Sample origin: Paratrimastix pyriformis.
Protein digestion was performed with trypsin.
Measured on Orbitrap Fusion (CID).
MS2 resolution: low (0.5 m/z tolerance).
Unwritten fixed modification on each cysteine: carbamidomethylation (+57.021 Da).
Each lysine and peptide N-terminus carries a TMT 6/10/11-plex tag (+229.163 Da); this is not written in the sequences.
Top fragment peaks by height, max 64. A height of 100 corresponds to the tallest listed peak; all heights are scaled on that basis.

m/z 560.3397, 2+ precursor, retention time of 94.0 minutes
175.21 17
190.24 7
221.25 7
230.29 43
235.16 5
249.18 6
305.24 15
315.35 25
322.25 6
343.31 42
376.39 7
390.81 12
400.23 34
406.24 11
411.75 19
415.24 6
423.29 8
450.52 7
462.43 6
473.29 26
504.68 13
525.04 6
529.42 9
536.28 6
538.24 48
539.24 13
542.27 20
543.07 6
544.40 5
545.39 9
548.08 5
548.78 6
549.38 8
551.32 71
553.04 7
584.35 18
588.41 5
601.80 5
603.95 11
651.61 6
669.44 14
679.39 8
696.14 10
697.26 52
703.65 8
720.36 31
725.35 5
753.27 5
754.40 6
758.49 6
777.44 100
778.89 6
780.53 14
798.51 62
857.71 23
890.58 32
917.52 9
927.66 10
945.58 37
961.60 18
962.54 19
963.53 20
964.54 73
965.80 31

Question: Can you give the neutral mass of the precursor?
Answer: It is 1118.665 Da, since (m/z − 1.00728) × 2 gives that value.

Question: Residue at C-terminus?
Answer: The residue is arginine (R).

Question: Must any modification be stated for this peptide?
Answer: None.

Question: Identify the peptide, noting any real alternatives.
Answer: LGPSITFR 99%

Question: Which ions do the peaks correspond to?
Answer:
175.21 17 y1
190.24 7 unassigned
221.25 7 unassigned
230.29 43 unassigned
235.16 5 unassigned
249.18 6 unassigned
305.24 15 y2-NH3
315.35 25 a1
322.25 6 y2
343.31 42 b1
376.39 7 unassigned
390.81 12 unassigned
400.23 34 b2
406.24 11 y3-NH3
411.75 19 unassigned
415.24 6 unassigned
423.29 8 y3
450.52 7 unassigned
462.43 6 unassigned
473.29 26 unassigned
504.68 13 unassigned
525.04 6 unassigned
529.42 9 unassigned
536.28 6 y4
538.24 48 unassigned
539.24 13 unassigned
542.27 20 unassigned
543.07 6 unassigned
544.40 5 unassigned
545.39 9 unassigned
548.08 5 unassigned
548.78 6 unassigned
549.38 8 unassigned
551.32 71 precursor-H2O++
553.04 7 unassigned
584.35 18 b4
588.41 5 unassigned
601.80 5 unassigned
603.95 11 unassigned
651.61 6 unassigned
669.44 14 a5
679.39 8 b5-H2O
696.14 10 unassigned
697.26 52 unassigned
703.65 8 unassigned
720.36 31 y6
725.35 5 unassigned
753.27 5 unassigned
754.40 6 unassigned
758.49 6 unassigned
777.44 100 y7
778.89 6 unassigned
780.53 14 b6-H2O
798.51 62 b6
857.71 23 unassigned
890.58 32 unassigned
917.52 9 unassigned
927.66 10 b7-H2O
945.58 37 b7
961.60 18 unassigned
962.54 19 unassigned
963.53 20 unassigned
964.54 73 unassigned
965.80 31 unassigned